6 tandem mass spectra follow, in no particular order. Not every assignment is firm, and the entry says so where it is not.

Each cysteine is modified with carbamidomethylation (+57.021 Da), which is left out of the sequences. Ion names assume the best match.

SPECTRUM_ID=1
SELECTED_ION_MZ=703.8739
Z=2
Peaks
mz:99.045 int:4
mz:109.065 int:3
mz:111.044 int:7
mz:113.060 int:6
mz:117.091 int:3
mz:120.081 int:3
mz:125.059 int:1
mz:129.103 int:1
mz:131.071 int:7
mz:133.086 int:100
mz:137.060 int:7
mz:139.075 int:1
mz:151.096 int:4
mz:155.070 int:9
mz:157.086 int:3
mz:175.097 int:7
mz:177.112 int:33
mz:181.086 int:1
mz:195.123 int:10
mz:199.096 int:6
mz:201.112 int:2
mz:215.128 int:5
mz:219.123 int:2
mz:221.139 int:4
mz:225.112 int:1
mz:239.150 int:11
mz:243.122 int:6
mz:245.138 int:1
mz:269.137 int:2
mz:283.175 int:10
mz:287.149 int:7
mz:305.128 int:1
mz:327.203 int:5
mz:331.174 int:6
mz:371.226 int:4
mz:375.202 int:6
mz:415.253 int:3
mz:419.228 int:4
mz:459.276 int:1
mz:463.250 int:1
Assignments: none made
Proposed peptide: none found

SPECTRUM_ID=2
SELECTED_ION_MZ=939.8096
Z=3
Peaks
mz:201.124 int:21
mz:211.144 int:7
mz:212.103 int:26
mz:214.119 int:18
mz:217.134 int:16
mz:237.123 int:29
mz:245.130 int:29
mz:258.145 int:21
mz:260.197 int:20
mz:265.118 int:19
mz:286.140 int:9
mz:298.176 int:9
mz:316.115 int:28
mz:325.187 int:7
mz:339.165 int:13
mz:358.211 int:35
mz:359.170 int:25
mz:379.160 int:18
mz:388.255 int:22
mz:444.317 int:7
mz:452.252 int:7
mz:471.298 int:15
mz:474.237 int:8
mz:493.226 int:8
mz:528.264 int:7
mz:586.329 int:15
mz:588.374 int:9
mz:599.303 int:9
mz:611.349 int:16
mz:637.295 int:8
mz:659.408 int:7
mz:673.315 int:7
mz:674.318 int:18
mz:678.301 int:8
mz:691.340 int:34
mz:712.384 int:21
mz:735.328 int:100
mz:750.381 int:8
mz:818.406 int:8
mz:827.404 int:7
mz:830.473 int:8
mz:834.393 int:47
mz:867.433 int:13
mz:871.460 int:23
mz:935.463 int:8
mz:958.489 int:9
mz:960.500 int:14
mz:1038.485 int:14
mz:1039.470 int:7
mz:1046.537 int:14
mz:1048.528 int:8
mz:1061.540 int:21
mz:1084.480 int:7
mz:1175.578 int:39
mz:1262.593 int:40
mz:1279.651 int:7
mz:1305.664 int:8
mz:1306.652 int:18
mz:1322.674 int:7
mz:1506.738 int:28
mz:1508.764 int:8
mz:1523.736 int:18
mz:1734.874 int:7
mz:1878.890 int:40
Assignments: none made
Proposed peptide: none found

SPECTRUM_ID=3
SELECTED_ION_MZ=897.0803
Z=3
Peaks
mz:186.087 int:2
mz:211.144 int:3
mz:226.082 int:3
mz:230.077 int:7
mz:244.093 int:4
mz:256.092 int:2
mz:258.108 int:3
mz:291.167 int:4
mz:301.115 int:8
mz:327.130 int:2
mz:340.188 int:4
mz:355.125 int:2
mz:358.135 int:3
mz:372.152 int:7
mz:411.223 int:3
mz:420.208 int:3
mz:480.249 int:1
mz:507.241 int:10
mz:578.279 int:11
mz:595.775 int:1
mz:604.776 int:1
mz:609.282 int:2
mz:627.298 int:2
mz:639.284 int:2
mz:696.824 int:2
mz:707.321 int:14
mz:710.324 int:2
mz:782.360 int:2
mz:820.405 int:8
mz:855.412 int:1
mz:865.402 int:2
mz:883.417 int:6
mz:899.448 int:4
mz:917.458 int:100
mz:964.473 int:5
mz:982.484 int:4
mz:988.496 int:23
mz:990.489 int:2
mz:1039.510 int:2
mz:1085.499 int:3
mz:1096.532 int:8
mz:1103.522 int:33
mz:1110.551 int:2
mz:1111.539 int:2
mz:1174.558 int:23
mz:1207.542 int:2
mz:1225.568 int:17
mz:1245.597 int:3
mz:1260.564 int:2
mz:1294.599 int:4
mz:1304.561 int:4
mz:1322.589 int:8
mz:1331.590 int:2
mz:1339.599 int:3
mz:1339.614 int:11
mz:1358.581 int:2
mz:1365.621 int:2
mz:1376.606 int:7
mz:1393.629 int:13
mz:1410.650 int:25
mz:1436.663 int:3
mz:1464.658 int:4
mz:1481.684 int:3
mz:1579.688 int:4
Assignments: none made
Proposed peptide: no peptide assigned

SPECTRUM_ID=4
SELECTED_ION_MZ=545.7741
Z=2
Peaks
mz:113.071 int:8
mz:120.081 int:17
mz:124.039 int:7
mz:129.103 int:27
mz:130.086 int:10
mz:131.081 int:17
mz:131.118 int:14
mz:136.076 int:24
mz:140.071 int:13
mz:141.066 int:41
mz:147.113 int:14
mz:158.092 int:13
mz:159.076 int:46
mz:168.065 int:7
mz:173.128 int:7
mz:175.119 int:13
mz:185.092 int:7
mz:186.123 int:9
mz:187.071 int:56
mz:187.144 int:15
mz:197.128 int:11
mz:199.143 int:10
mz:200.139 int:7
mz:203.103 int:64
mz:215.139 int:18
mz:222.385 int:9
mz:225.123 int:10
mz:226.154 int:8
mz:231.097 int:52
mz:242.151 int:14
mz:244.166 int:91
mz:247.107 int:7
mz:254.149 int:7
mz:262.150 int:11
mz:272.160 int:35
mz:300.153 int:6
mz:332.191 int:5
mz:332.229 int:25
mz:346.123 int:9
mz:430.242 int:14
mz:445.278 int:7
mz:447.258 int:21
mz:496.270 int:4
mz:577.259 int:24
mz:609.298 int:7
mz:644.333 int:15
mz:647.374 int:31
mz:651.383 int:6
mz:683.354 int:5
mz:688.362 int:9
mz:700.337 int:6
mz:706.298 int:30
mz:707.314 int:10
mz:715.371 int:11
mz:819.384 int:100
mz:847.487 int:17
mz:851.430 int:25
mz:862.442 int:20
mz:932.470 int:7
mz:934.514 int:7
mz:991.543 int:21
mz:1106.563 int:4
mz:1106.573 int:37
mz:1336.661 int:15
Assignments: none made
Proposed peptide: unknown

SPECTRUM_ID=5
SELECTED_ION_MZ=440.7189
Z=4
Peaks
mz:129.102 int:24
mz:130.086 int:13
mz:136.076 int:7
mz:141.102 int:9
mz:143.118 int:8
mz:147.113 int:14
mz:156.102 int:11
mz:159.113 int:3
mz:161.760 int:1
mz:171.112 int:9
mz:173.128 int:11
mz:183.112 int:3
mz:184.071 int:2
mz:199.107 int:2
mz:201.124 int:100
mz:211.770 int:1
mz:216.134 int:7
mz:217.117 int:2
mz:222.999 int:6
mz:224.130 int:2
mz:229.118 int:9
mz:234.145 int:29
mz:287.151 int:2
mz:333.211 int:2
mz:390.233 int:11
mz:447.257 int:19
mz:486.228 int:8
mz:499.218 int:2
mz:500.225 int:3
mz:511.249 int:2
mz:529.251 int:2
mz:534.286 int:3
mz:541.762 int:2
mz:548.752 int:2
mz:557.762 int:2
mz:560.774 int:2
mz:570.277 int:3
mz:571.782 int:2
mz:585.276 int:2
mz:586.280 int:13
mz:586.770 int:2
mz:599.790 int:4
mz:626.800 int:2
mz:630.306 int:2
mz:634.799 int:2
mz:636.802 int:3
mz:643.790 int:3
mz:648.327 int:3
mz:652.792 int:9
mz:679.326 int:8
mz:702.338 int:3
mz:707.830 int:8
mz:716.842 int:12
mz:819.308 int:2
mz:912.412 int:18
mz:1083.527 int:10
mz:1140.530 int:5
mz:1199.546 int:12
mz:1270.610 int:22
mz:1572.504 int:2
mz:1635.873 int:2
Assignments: none made
Proposed peptide: no confident match

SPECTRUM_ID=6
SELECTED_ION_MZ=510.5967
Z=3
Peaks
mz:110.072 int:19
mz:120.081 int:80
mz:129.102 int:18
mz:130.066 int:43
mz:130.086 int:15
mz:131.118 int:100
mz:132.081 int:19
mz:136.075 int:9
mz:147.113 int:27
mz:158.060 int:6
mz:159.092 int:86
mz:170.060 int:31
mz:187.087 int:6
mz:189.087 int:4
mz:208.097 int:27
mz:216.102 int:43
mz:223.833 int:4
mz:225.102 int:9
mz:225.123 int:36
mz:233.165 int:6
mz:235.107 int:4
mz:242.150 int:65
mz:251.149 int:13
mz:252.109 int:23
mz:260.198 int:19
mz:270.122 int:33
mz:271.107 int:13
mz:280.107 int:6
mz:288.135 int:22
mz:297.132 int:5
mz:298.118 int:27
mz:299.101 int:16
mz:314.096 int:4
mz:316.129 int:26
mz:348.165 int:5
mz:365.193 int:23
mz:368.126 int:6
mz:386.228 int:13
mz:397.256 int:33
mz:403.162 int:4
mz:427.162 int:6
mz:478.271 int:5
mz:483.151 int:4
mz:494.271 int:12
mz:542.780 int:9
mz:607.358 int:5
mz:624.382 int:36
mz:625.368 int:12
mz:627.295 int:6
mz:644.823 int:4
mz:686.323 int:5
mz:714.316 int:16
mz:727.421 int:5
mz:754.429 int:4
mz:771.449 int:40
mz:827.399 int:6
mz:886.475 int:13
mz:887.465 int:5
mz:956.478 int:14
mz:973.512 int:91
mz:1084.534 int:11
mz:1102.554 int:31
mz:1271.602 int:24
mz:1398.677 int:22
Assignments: none made
Proposed peptide: no confident match

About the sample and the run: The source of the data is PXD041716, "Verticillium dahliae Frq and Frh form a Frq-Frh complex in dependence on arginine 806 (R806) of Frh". The sample analysed here came from Verticillium dahliae JR2. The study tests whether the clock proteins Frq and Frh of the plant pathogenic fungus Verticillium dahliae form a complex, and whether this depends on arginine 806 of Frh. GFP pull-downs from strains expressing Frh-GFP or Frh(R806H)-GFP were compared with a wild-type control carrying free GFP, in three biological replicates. Proteolysis was carried out with trypsin. Mass spectrometer used: Q Exactive HF. These are deconvoluted peaks, so an ion of higher charge, the precursor included, can appear at its 1+ m/z.